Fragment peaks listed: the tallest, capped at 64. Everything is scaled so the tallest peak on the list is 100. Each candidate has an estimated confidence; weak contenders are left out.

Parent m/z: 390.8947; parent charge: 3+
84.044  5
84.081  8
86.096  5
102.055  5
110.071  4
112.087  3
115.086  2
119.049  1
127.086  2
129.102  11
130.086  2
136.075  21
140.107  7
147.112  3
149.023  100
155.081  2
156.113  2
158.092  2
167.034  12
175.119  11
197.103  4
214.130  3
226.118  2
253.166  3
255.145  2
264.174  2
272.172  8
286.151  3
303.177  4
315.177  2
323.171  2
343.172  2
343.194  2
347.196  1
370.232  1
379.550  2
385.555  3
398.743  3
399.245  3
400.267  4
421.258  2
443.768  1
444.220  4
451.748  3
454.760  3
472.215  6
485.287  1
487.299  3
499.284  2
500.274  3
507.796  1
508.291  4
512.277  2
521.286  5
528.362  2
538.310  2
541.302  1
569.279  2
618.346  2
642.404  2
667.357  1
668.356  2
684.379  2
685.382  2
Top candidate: RLREAEGALR
How sure: 55%
Not ruled out: nothing close
Peak labels:
ion	m/z
y1	175.12
y9++	507.80
y1-NH3	158.09
y9-NH3++	499.28
b2-NH3	253.17
b2-NH3++	127.09
b4-NH3	538.31
immonium E-H2O	84.04
immonium L/I	86.10
immonium E	102.06
immonium R-NH3	112.09
Likely co-fragmented peptide: GREEYEGPNKKPR, 4+, precursor 390.70. Ions: b2 214.13, y2 272.17, b3 343.17, y3 400.27, b4 472.22, y4 528.36, y5 642.40

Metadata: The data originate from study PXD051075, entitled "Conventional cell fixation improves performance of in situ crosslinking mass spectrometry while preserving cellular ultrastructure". Organisms in this study: Escherichia coli and Homo sapiens. The study tests whether pre-fixing cells with 4% formaldehyde, optionally followed by Triton X-100 permeabilization, preserves cell structure and improves in situ protein labeling and crosslinking for crosslinking mass spectrometry. These runs are monovalent NHS-ester labeling experiments in A549 lung carcinoma cells, comparing live cells with formaldehyde-fixed and fixed plus permeabilized cells, to measure the percent of the proteome labeled. The sample: strain: A549; material: cells; treatment: 4% formaldehyde fixation; dose: 1 mM labeling reagent; time: 30 min labeling; medium: Ham's F-12K with 10% FBS. The protein sample was treated with trypsin for digestion. MS/MS on Orbitrap Eclipse, fragmentation by HCD.